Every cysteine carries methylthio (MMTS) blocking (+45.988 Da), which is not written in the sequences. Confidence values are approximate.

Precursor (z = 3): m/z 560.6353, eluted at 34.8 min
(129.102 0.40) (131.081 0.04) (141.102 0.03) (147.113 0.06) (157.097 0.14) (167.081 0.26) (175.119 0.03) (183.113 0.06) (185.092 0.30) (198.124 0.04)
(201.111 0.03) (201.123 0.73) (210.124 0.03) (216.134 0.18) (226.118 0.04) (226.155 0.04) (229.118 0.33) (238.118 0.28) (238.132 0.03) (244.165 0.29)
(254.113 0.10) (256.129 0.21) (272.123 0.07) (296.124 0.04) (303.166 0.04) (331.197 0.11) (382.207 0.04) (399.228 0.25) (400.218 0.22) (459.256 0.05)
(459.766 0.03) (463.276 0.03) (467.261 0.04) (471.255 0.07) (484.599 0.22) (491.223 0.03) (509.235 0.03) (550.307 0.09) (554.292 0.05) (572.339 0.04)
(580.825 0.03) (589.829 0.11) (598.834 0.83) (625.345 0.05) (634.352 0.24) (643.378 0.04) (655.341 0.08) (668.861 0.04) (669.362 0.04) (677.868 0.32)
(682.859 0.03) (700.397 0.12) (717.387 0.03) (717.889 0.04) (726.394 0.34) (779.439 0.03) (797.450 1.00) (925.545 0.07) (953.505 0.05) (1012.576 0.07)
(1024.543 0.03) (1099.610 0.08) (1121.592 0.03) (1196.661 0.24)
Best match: VEPSAPSSKPGAIQSPK (almost certain)
Precursor mass error: -2.9 ppm
Share of listed intensity explained: 92%
Backbone bonds with an ion: 15 of 16
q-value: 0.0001
Source protein: DNA topoisomerase I (AXG93_1247s1150, A0A176WPS1)
Peak annotations:
(129.102 0.40)(y1-H2O) (131.081 0.04)(unassigned) (141.102 0.03)(unassigned) (147.113 0.06)(y1) (157.097 0.14)(y3-H2O++) (167.081 0.26)(internal PS-H2O) (175.119 0.03)(unassigned) (183.113 0.06)(unassigned) (185.092 0.30)(internal PS) (198.124 0.04)(internal SK-H2O)
(201.111 0.03)(unassigned) (201.123 0.73)(a2) (210.124 0.03)(unassigned) (216.134 0.18)(internal SK) (226.118 0.04)(internal PGA) (226.155 0.04)(y2-H2O) (229.118 0.33)(b2) (238.118 0.28)(internal PSA-H2O) (238.132 0.03)(unassigned) (244.165 0.29)(y2)
(254.113 0.10)(internal PSS-H2O) (256.129 0.21)(internal PSA) (272.123 0.07)(internal PSS) (296.124 0.04)(unassigned) (303.166 0.04)(internal SSK) (331.197 0.11)(y3) (382.207 0.04)(unassigned) (399.228 0.25)(y8++) (400.218 0.22)(internal PSSK) (459.256 0.05)(y4)
(459.766 0.03)(unassigned) (463.276 0.03)(y9++) (467.261 0.04)(internal PGAIQ) (471.255 0.07)(unassigned) (484.599 0.22)(y15+++) (491.223 0.03)(unassigned) (509.235 0.03)(unassigned) (550.307 0.09)(y11++) (554.292 0.05)(internal PSSKPG) (572.339 0.04)(y5)
(580.825 0.03)(unassigned) (589.829 0.11)(y12-H2O++) (598.834 0.83)(y12++) (625.345 0.05)(y13-H2O++) (634.352 0.24)(y13++) (643.378 0.04)(y6) (655.341 0.08)(unassigned) (668.861 0.04)(y14-H2O++) (669.362 0.04)(y14-H2O++ iso1) (677.868 0.32)(y14++)
(682.859 0.03)(unassigned) (700.397 0.12)(y7) (717.387 0.03)(y15-H2O++) (717.889 0.04)(y15-H2O++ iso1) (726.394 0.34)(y15++) (779.439 0.03)(y8-H2O) (797.450 1.00)(y8) (925.545 0.07)(y9) (953.505 0.05)(unassigned) (1012.576 0.07)(y10)
(1024.543 0.03)(unassigned) (1099.610 0.08)(y11) (1121.592 0.03)(unassigned) (1196.661 0.24)(y12)

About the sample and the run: Species sampled: Marchantia polymorpha. Protease used: trypsin. Recorded with HCD fragmentation (instrument: Orbitrap Exploris 480).